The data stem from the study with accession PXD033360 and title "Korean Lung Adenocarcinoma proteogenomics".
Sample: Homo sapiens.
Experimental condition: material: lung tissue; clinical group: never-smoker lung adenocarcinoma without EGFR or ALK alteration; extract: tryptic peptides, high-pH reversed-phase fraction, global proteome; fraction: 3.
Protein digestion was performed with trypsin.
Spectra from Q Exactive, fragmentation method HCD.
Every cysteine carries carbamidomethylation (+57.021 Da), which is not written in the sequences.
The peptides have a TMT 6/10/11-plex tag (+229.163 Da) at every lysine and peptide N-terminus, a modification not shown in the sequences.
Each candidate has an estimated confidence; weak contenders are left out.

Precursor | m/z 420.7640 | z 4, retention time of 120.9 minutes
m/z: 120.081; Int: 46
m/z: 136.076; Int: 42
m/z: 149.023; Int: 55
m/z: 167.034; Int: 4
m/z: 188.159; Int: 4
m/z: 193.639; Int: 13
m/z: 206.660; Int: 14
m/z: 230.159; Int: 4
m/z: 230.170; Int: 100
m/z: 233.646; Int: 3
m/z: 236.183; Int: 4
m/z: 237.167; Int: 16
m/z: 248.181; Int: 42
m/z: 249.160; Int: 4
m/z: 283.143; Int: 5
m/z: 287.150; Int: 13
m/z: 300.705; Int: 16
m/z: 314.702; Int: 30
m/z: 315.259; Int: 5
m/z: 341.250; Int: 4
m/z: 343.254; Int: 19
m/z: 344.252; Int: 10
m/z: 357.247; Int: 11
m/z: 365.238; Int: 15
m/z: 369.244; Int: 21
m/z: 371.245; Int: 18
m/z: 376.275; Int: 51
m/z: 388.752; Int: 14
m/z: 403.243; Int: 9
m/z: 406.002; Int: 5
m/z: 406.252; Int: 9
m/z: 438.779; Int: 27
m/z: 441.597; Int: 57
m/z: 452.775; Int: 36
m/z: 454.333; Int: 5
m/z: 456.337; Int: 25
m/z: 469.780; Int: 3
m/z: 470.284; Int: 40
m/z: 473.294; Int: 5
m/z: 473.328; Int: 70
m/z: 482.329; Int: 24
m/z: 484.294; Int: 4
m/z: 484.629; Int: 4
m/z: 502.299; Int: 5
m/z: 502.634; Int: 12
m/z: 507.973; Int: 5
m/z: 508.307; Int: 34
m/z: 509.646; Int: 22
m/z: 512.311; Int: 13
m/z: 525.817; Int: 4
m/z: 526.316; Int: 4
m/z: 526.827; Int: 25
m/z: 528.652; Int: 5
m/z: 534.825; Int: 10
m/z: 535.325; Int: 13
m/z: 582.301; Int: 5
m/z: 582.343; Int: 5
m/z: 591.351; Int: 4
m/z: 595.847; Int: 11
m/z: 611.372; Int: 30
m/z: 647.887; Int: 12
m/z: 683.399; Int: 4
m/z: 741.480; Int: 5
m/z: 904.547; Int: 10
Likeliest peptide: RLELYFRPK [very strong, 99%]
Calculated monoisotopic mass: 1679.0288 Da; Mass error: -1.2 ppm; Protein match: General transcription factor 3C polypeptide 5 (GTF3C5, Q9Y5Q8); Residues: 59-67
What each peak is: immonium F 120.081 | immonium Y 136.076 | b1(2+) 193.639 | tag ion 230.170 | y2(2+) 237.167 | b3(2+) 314.702 | b4(2+) 371.245 | y1 376.275 | y4(2+) 388.752 | b7(3+) 403.243 | b5(2+) 452.775 | y5(2+) 470.284 | y2 473.328 | b2-NH3 482.329 | y6(2+) 526.827 | y7-H2O(2+) 582.343 | y7(2+) 591.351 | b7-NH3(2+) 595.847 | b3-NH3 611.372 | y8(2+) 647.887 | b4 741.480 | b5 904.547